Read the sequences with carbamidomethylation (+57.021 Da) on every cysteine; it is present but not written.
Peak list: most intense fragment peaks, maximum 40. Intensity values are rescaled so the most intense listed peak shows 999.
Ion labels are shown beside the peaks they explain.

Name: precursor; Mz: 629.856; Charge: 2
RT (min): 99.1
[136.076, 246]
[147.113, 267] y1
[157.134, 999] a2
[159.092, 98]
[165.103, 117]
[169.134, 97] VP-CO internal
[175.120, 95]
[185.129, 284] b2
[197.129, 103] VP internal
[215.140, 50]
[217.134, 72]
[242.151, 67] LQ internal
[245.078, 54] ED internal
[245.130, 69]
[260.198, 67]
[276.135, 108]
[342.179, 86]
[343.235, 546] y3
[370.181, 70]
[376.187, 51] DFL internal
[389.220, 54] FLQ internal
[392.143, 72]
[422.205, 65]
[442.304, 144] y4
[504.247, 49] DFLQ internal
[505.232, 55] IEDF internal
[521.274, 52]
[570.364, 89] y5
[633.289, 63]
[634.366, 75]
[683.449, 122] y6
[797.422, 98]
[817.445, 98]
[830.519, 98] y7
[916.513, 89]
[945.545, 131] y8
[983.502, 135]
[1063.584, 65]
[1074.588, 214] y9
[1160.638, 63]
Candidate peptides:
1. AIEDFLQVPVK: high, 99%
Theoretical neutral mass: 1257.6969 Da; Share of listed intensity explained: 64%; Protein: Adenylosuccinate synthetase (A0A8R2R9Y5); Location: 426-436

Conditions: Source organism: Bombyx mori. Recorded for this sample: material: whole animal; time: pupa, day 3 post-pupation; stage: pupa. Enzyme used for proteolysis: trypsin. Instrument = Orbitrap Exploris 480; fragmentation = HCD.